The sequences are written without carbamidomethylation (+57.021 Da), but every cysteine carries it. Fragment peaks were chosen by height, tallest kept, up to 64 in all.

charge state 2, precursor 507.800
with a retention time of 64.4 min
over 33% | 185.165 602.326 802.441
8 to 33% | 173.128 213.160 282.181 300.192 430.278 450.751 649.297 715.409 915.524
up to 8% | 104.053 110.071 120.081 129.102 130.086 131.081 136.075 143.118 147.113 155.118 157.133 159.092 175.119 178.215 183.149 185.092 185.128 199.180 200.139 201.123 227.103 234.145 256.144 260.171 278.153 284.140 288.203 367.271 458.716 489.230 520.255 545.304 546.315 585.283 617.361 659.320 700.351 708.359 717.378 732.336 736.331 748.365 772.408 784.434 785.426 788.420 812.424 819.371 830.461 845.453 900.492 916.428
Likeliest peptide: VLSIGDGIAR[Methyl]
Estimated probability: 65%
Other possibilities: anything else (35%)
Labelled peaks: 260.171 = y2, 430.278 = y4, 545.304 = y5, 602.326 = y6, 715.409 = y7, 802.441 = y8, 915.524 = y9, 213.160 = b2, 300.192 = b3, 784.434 = y8-H2O, 282.181 = b3-H2O, 185.165 = a2, 157.133 = internal IA-CO, 173.128 = internal LS-CO, 185.128 = internal IA, 201.123 = internal LS

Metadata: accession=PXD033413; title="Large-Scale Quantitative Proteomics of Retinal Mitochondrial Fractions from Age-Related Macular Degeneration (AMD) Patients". Source species: Homo sapiens. Proteins were digested with trypsin. Instrument for these spectra: Orbitrap Fusion Lumos.